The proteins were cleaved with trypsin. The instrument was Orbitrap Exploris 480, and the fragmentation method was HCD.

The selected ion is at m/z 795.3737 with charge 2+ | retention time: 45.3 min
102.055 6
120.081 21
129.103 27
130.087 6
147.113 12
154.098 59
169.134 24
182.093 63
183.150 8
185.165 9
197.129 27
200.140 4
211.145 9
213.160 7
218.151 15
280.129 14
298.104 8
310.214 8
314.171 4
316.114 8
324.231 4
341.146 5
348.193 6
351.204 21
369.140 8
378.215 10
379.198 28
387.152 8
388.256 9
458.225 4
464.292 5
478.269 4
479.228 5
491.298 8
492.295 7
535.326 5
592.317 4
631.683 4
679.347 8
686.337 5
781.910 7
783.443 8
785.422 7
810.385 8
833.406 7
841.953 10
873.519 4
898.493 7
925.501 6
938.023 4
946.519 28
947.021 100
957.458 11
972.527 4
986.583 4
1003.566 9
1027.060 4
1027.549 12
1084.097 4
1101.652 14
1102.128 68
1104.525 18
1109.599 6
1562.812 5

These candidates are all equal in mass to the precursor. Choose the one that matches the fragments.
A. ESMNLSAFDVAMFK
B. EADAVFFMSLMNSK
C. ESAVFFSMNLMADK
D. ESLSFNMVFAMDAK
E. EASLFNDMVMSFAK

EADAVFFMSLMNSK (B). Matched b and y ions stand at 1 for A, 10 for B, 1 for C, 2 for D and 2 for E.

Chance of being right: 99%
Identified fragments:
a1 102.06
immonium F 120.08
y1-H2O 129.10
y1-NH3 130.09
y1 147.11
b3-H2O 298.10
b3 316.11
y3 348.19
b4-H2O 369.14
b4 387.15
y4 479.23
y5 592.32
y6 679.35
y12-H2O++ 686.34
y7 810.39
y8 957.46
y9 1104.53